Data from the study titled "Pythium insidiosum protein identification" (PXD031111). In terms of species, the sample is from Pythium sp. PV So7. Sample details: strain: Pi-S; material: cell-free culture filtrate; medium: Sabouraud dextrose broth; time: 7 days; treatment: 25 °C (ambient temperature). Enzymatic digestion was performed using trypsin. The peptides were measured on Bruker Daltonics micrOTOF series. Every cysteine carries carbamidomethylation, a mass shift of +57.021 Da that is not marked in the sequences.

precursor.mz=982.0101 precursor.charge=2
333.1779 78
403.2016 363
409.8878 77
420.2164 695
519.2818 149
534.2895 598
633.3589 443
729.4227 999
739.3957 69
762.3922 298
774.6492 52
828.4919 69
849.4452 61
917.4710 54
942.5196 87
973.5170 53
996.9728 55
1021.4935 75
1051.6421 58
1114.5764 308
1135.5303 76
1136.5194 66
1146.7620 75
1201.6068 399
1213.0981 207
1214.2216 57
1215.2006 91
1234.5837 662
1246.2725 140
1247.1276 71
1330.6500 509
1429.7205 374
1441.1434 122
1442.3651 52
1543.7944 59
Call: ISYIVESNDNVPLVSTGR, probability 90%
Modifications: none; Error: -0.1 ppm; Backbone bonds with an ion: 5 of 17; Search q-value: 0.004; Source protein: Transglutaminase elicitor (P43SY_010364, A0AAD5L8X1); Position in protein: 352-369; Neutral mass: 1962.006 Da; Residues the ladder does not order: I1-D9, P12-L13, S15-R18
Matched peaks: [(729.4227, "y7"), (420.2164, "y4"), (1234.5837, "b11"), (403.2016, "y4-NH3"), (519.2818, "y5"), (942.5196, "y9"), (1135.5303, "b10"), (1021.4935, "b9"), (828.4919, "y8"), (1543.7944, "b14")]